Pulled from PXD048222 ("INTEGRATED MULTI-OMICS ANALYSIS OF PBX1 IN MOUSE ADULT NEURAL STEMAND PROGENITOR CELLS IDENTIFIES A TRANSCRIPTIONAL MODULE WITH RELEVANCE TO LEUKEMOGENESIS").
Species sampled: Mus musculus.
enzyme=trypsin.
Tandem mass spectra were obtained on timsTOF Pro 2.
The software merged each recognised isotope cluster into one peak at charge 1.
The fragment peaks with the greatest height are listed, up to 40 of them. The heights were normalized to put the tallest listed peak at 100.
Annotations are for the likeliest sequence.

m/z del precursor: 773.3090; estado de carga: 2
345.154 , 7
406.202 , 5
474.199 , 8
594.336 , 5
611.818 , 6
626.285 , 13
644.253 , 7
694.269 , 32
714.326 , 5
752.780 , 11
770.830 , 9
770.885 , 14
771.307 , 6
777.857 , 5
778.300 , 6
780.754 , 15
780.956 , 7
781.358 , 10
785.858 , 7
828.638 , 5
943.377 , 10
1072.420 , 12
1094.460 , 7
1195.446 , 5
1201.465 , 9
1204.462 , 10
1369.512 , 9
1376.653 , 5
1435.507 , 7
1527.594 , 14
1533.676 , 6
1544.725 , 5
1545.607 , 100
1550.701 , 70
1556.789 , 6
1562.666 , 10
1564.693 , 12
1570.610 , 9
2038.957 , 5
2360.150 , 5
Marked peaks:
| m/z | ion |
|---|---|
| 406.202 | y4 |
| 626.285 | y6 |
| 943.377 | y9 |
| 1072.420 | y10 |
| 1201.465 | y11 |
| 694.269 | y12^2 |
| 345.154 | b3 |
| 474.199 | b4 |
| 1369.512 | y12-18 |
| 1545.607 | p |
Ranked matches:
1. SAWEEDDSGYGSSR [strong, 90%]
Mods: none | Elemental formula: C63H88N18O28 | Calculated mass: 1544.6015 Da | Precursor mass error: +1.2 ppm | Matched intensity: 41% | Precursor neutral mass: 1544.603 Da | Residues whose order the peaks leave open: S1-A2, D6-S8, G9-Y10, G11-R14